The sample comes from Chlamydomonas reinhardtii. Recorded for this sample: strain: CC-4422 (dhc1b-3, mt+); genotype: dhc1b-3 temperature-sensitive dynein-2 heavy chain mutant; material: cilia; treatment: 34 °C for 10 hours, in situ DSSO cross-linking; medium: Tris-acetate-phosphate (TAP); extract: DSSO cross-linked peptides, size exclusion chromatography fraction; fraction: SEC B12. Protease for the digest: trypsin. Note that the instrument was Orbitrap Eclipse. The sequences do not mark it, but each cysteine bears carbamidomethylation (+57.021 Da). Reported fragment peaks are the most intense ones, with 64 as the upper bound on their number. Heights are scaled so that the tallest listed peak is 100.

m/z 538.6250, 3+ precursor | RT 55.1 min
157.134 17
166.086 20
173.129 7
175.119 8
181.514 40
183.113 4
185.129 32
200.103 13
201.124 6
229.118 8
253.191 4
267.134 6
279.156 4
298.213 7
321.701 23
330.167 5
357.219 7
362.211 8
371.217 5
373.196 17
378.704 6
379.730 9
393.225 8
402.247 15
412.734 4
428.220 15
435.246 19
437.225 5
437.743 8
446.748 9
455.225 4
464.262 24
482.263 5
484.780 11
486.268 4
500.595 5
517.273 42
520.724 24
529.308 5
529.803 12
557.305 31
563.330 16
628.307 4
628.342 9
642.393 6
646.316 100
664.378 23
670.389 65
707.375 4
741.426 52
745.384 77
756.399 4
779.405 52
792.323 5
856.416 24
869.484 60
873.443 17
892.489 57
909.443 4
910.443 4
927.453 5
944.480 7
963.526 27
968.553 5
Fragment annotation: 175.119 (y1 +R) | 402.247 (y3 +NI) | 517.273 (y4 +D) | 646.316 (y5 +E) | 745.384 (y6 +V) | 373.196 (y6(2+)) | 873.443 (y7 +Q) | 437.225 (y7(2+)) | 944.480 (y8 +A) | 707.375 (y12(2+)) | 201.124 (b2 +SI) | 486.268 (b4 +RE) | 557.305 (b5 +A) | 279.156 (b5(2+)) | 670.389 (b6 +I) | 741.426 (b7 +A) | 371.217 (b7(2+)) | 869.484 (b8 +Q) | 435.246 (b8(2+)) | 968.553 (b9 +V) | 484.780 (b9(2+)) | 628.307 (y5-H2O) | 856.416 (y7-NH3) | 428.220 (y7-H2O(2+)) | 927.453 (y8-NH3) | 183.113 (b2-H2O) | 362.211 (b7-H2O(2+)) | 173.129 (a2) | 529.308 (a5) | 642.393 (a6) | 157.134 (int AI-CO) | 185.129 (int AI) | 200.103 (int AQ) | 229.118 (int VE)
Shortlist:
1. SIREAIAQVEDNIR | 0.99
Calculated monoisotopic mass: 1612.8533 Da
Protein match: Uncharacterized protein (CHLRE_17g721250v5, A0A2K3CQB1)
Species: Chlamydomonas reinhardtii
Order not shown by the fragments: S1-I2, R3-E4, N12-I13